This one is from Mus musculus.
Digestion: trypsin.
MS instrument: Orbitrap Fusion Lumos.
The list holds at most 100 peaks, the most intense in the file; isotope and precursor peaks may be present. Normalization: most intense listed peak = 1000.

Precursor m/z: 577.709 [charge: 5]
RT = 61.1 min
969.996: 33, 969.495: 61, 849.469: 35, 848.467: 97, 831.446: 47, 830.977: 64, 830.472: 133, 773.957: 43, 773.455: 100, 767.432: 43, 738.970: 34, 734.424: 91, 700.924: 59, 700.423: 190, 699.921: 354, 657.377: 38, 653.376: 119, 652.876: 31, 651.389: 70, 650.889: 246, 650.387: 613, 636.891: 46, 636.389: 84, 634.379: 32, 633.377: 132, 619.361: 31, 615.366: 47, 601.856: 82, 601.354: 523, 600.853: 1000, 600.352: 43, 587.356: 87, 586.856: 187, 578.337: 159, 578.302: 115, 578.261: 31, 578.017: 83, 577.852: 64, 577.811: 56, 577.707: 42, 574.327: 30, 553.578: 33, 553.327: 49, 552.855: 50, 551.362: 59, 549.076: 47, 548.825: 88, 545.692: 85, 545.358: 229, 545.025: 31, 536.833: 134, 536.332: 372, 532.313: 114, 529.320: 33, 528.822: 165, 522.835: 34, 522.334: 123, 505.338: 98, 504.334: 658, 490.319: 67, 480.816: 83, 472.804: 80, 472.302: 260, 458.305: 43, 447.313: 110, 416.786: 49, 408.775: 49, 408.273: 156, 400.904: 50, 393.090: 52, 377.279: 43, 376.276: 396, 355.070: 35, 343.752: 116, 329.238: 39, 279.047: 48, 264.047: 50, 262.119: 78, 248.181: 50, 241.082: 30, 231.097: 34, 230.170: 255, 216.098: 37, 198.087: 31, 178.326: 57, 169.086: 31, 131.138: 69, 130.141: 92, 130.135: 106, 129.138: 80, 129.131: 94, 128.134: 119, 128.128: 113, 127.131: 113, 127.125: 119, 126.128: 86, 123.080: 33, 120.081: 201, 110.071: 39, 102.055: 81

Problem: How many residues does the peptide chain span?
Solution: 19 residues long.

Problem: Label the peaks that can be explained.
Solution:
| m/z | ion |
|---|---|
| 102.06 | immonium E |
| 120.08 | immonium F |
| 126.13 | reporter ion |
| 127.13 | reporter ion |
| 127.13 | reporter ion |
| 128.13 | reporter ion |
| 128.13 | reporter ion |
| 129.13 | reporter ion |
| 129.14 | reporter ion |
| 130.14 | reporter ion |
| 130.14 | reporter ion |
| 131.14 | reporter ion |
| 198.09 | NT-H2O internal |
| 216.10 | NT internal |
| 230.17 | tag ion |
| 231.10 | TE internal |
| 262.12 | FN internal |
| 264.05 | NC(mmts) internal |
| 279.05 | C(mmts)E internal |
| 329.24 | b1 |
| 343.75 | b2²⁺ |
| 376.28 | y1 |
| 377.28 | y1 13C |
| 393.09 | NC(mmts)E internal |
| 408.27 | b3²⁺ |
| 408.78 | b3²⁺ 13C |
| 447.31 | y2 |
| 472.30 | b4²⁺ |
| 472.80 | b4²⁺ 13C |
| 504.33 | y3 |
| 505.34 | y3 13C |
| 536.33 | b5²⁺ |
| 536.83 | b5²⁺ 13C |
| 577.71 | precursor⁵⁺ |
| 600.85 | b6²⁺ |
| 601.35 | b6²⁺ 13C |
| 601.86 | b6²⁺ 13C2 |
| 615.37 | y4-H2O |
| 633.38 | y4 |
| 634.38 | y4 13C |
| 650.39 | b7²⁺ |
| 650.89 | b7²⁺ 13C |
| 651.39 | b7²⁺ 13C2 |
| 699.92 | b8²⁺ |
| 700.42 | b8²⁺ 13C |
| 700.92 | b8²⁺ 13C2 |
| 734.42 | y5 |
| 773.46 | b9²⁺ |
| 773.96 | b9²⁺ 13C |
| 830.47 | b10²⁺ |
| 830.98 | b10²⁺ 13C |
| 831.45 | y6-NH3 |
| 848.47 | y6 |
| 849.47 | y6 13C |
| 969.50 | b12²⁺ |
| 970.00 | b12²⁺ 13C |

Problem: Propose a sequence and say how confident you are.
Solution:
#1 (tmt)-VK(tmt)EQQEVVFNC(mmts)EVNTEGAK(tmt)	almost certain, 99%

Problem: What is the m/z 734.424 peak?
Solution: The ion y5 gives the peak at m/z 734.424; it corresponds to the last 5 residues (TEGAK), charge 1+.